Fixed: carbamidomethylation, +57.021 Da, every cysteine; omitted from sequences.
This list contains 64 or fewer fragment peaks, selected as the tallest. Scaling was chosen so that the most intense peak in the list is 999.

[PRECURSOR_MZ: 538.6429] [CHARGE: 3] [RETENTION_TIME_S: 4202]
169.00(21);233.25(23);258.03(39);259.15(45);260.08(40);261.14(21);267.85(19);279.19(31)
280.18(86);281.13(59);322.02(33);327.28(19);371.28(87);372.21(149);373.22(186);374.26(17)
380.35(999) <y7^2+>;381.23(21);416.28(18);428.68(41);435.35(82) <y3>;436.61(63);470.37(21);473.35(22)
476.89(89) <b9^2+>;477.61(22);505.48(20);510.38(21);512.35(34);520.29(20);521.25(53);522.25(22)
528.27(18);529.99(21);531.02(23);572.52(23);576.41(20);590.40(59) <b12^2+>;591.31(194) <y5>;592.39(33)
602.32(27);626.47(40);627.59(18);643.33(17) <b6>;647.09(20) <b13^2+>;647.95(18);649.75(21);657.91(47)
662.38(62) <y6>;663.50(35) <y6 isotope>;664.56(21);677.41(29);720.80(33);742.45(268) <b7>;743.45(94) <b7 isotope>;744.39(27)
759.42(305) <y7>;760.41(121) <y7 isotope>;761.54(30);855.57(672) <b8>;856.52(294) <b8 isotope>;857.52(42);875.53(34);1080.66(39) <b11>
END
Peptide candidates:
1) FPGEVLVIPAGVLM[+15.9949]R - 0.99
Mods: oxidation on M14
Formula: C75H124N18O19S
Precursor error: +3.6 ppm
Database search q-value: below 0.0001
Neutral mass: 1612.907 Da
Residues the ladder does not order: F1-L6, M14-R15

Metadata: The biological source of the sample is Cutibacterium granulosum DSM 20700. Digestion of the proteins employed trypsin. Acquired on Orbitrap Fusion Lumos with CID. The fragment scans are low resolution (about ±0.5 m/z).